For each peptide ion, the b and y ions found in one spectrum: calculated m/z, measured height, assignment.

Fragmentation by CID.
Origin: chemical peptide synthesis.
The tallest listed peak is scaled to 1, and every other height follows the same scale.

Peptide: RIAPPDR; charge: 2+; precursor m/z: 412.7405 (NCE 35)
175.119 , 0.70 [y_1]
219.645 , 0.02 [b_4^2]
242.629 , 0.03 [y_4^2]
270.192 , 0.02 [b_2]
334.690 , 0.05 [y_6^2]
341.230 , 0.14 [b_3]
438.282 , 0.04 [b_4]
484.251 , 0.10 [y_4]
535.335 , 0.02 [b_5]
555.289 , 0.13 [y_5]
650.362 , 1.00 [b_6]
668.373 , 0.16 [y_6]

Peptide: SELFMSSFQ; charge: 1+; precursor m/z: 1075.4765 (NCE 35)
330.166 , 0.07 [b_3]
381.177 , 0.02 [y_3]
468.209 , 0.23 [y_4]
477.234 , 0.09 [b_4]
599.249 , 0.37 [y_5]
608.275 , 0.22 [b_5]
695.307 , 0.32 [b_6]
746.318 , 0.73 [y_6]
782.339 , 0.31 [b_7]
859.402 , 0.23 [y_7]
929.407 , 1.00 [b_8]

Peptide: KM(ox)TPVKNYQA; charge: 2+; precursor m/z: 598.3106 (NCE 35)
218.114 , 0.03 [y_2]
276.138 , 0.05 [b_2]
377.185 , 0.08 [b_3]
381.177 , 0.03 [y_3]
408.226 , 0.01 [b_7^2]
410.222 , 0.02 [y_7^2]
460.745 , 0.01 [y_8^2]
474.238 , 0.02 [b_4]
489.758 , 0.06 [b_8^2]
495.220 , 0.07 [y_4]
534.263 , 0.05 [y_9^2]
553.787 , 1.00 [b_9^2]
573.307 , 0.15 [b_5]
623.315 , 0.07 [y_5]
701.401 , 0.09 [b_6]
815.444 , 0.03 [b_7]
819.436 , 0.18 [y_7]
920.484 , 0.14 [y_8]
978.508 , 0.13 [b_8]
1067.519 , 0.18 [y_9]

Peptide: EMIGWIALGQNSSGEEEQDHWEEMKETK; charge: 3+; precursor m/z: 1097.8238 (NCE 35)
505.298 , 0.01 [y_4]
540.755 , 0.03 [y_8^2]
609.285 , 0.03 [y_9^2]
617.275 , 0.04 [b_5]
636.339 , 0.02 [y_5]
730.359 , 0.06 [b_6]
765.381 , 0.02 [y_6]
795.349 , 0.02 [y_12^2]
801.396 , 0.11 [b_7]
859.870 , 0.03 [y_13^2]
894.424 , 0.02 [y_7]
914.480 , 0.07 [b_8]
952.902 , 0.04 [y_15^2]
971.502 , 0.02 [b_9]
996.418 , 0.06 [y_16^2]
1039.934 , 0.12 [y_17^2]
1080.503 , 0.07 [y_8]
1160.985 , 0.07 [y_19^2]
1189.495 , 1.00 [y_20^2]
1213.603 , 0.01 [b_11]
1217.562 , 0.07 [y_9]
1246.037 , 0.47 [y_21^2]
1264.045 , 0.04 [b_22^2]
1281.556 , 0.99 [y_22^2]
1300.635 , 0.02 [b_12]
1332.589 , 0.01 [y_10]
1338.098 , 0.57 [y_23^2]
1387.667 , 0.01 [b_13]
1431.138 , 0.09 [y_24^2]
1458.134 , 0.01 [b_25^2]
1459.649 , 0.30 [y_25^2]
1460.647 , 0.21 [y_11]
1516.191 , 0.05 [y_26^2]
1522.656 , 0.02 [b_26^2]
1573.732 , 0.02 [b_15]

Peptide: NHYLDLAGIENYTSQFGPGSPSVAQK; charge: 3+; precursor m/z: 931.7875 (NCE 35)
275.171 , 0.01 [y_2]
346.208 , 0.18 [y_3]
415.172 , 0.04 [b_3]
435.738 , 0.09 [y_9^2]
442.717 , 0.02 [b_8^2]
445.277 , 0.06 [y_4]
464.248 , 0.03 [y_10^2]
528.257 , 0.03 [b_4]
532.309 , 0.03 [y_5]
537.783 , 0.06 [y_11^2]
601.812 , 0.02 [y_12^2]
620.801 , 0.01 [b_11^2]
629.362 , 1.00 [y_6]
643.283 , 0.06 [b_5]
645.328 , 0.06 [y_13^2]
695.852 , 0.07 [y_14^2]
702.333 , 0.14 [b_12^2]
716.394 , 0.22 [y_7]
752.857 , 0.10 [b_13^2]
756.367 , 0.09 [b_6]
773.415 , 0.20 [y_8]
777.383 , 0.03 [y_15^2]
796.373 , 0.07 [b_14^2]
827.405 , 0.17 [b_7]
834.405 , 0.08 [y_16^2]
860.402 , 0.27 [b_15^2]
870.468 , 0.89 [y_9]
884.426 , 0.08 [b_8]
898.926 , 0.16 [y_17^2]
955.468 , 0.02 [y_18^2]
962.447 , 0.43 [b_17^2]
983.979 , 0.05 [y_19^2]
997.510 , 0.26 [b_9]
1010.974 , 0.02 [b_18^2]
1019.497 , 0.08 [y_20^2]
1039.484 , 0.17 [b_19^2]
1074.558 , 0.93 [y_11]
1076.039 , 0.34 [y_21^2]
1083.000 , 0.86 [b_20^2]
1126.553 , 0.11 [b_10]
1131.527 , 0.01 [b_21^2]
1133.553 , 0.02 [y_22^2]
1175.043 , 0.08 [b_22^2]
1190.095 , 0.02 [y_23^2]
1202.616 , 0.07 [y_12]
1224.577 , 0.41 [b_23^2]
1240.596 , 0.06 [b_11]
1260.095 , 0.27 [b_24^2]
1271.627 , 0.04 [y_24^2]
1289.648 , 0.09 [y_13]
1324.125 , 0.29 [b_25^2]
1340.156 , 0.02 [y_25^2]
1390.696 , 0.06 [y_14]
1403.659 , 0.06 [b_12]
1504.707 , 0.06 [b_13]
1553.759 , 0.01 [y_15]
1591.739 , 0.02 [b_14]
1719.797 , 0.04 [b_15]
1866.866 , 0.03 [b_16]
1923.887 , 0.03 [b_17]

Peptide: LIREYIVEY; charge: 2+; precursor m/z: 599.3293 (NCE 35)
182.081 , 0.11 [y_1]
311.124 , 0.14 [y_2]
383.277 , 0.06 [b_3]
410.192 , 0.13 [y_3]
444.271 , 0.06 [b_7^2]
486.245 , 0.01 [y_7^2]
508.792 , 0.58 [b_8^2]
512.319 , 0.05 [b_4]
523.276 , 0.04 [y_4]
675.382 , 0.09 [b_5]
788.466 , 0.45 [b_6]
815.382 , 0.02 [y_6]
887.535 , 1.00 [b_7]
971.483 , 0.04 [y_7]
1016.578 , 0.50 [b_8]

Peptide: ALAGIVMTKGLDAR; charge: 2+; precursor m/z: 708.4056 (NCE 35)
246.156 , 0.61 [y_2]
256.166 , 0.02 [b_3]
313.187 , 0.13 [b_4]
361.183 , 0.05 [y_3]
426.271 , 0.15 [b_5]
443.265 , 0.02 [b_9^2]
446.239 , 0.04 [y_8^2]
474.267 , 0.06 [y_4]
495.774 , 0.13 [y_9^2]
525.340 , 0.09 [b_6]
528.318 , 0.03 [b_11^2]
531.289 , 0.49 [y_5]
552.316 , 0.08 [y_10^2]
580.826 , 0.15 [y_11^2]
585.831 , 0.05 [b_12^2]
616.345 , 0.59 [y_12^2]
621.350 , 0.02 [b_13^2]
656.380 , 0.11 [b_7]
659.383 , 0.20 [y_6]
672.887 , 0.25 [y_13^2]
757.428 , 0.09 [b_8]
760.431 , 0.34 [y_7]
885.523 , 0.08 [b_9]
891.472 , 0.57 [y_8]
942.544 , 0.04 [b_10]
990.540 , 0.85 [y_9]
1055.628 , 0.09 [b_11]
1103.624 , 0.05 [y_10]
1160.646 , 0.10 [y_11]
1170.655 , 1.00 [b_12]
1231.683 , 0.09 [y_12]
1241.692 , 0.04 [b_13]

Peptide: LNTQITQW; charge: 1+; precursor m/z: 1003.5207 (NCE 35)
329.182 , 0.03 [b_3]
333.156 , 0.03 [y_2]
434.203 , 0.06 [y_3]
457.241 , 0.18 [b_4]
547.287 , 0.09 [y_4]
570.325 , 0.51 [b_5]
671.372 , 0.24 [b_6]
675.346 , 0.07 [y_5]
776.394 , 0.14 [y_6]
799.431 , 1.00 [b_7]
890.437 , 0.01 [y_7]

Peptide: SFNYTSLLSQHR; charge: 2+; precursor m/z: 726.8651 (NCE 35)
235.108 , 0.04 [b_2]
312.178 , 0.16 [y_2]
349.151 , 0.11 [b_3]
420.738 , 0.02 [y_7^2]
440.236 , 0.20 [y_3]
471.262 , 0.04 [y_8^2]
512.214 , 0.17 [b_4]
527.268 , 1.00 [y_4]
552.793 , 0.17 [y_9^2]
609.815 , 0.64 [y_10^2]
613.262 , 0.10 [b_5]
639.809 , 0.02 [b_11^2]
640.353 , 0.76 [y_5]
683.349 , 0.12 [y_11^2]
700.294 , 0.13 [b_6]
753.437 , 0.33 [y_6]
813.378 , 0.07 [b_7]
840.469 , 0.75 [y_7]
926.462 , 0.12 [b_8]
941.516 , 0.98 [y_8]
1013.494 , 0.05 [b_9]
1104.580 , 0.28 [y_9]
1141.552 , 0.02 [b_10]
1218.623 , 0.12 [y_10]
1278.611 , 0.13 [b_11]

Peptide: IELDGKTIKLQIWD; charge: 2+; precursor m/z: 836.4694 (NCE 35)
243.134 , 0.06 [b_2]
320.124 , 0.08 [y_2]
356.218 , 0.05 [b_3]
433.208 , 0.05 [y_3]
458.269 , 0.11 [y_7^2]
471.245 , 0.12 [b_4]
499.798 , 0.02 [b_9^2]
508.792 , 0.01 [y_8^2]
528.266 , 0.04 [b_5]
556.340 , 0.09 [b_10^2]
561.267 , 0.09 [y_4]
572.840 , 0.04 [y_9^2]
601.351 , 0.10 [y_10^2]
620.369 , 0.09 [b_11^2]
656.361 , 0.17 [b_6]
658.864 , 0.11 [y_11^2]
674.351 , 0.14 [y_5]
676.911 , 0.20 [b_12^2]
715.406 , 0.47 [y_12^2]
757.409 , 0.19 [b_7]
769.951 , 1.00 [b_13^2]
779.927 , 0.34 [y_13^2]
802.446 , 0.39 [y_6]
870.493 , 0.41 [b_8]
915.530 , 0.20 [y_7]
998.588 , 0.25 [b_9]
1016.578 , 0.34 [y_8]
1111.672 , 0.35 [b_10]
1144.672 , 0.09 [y_9]
1201.694 , 0.20 [y_10]
1239.731 , 0.29 [b_11]
1316.721 , 0.06 [y_11]
1352.815 , 0.24 [b_12]
1429.805 , 0.03 [y_12]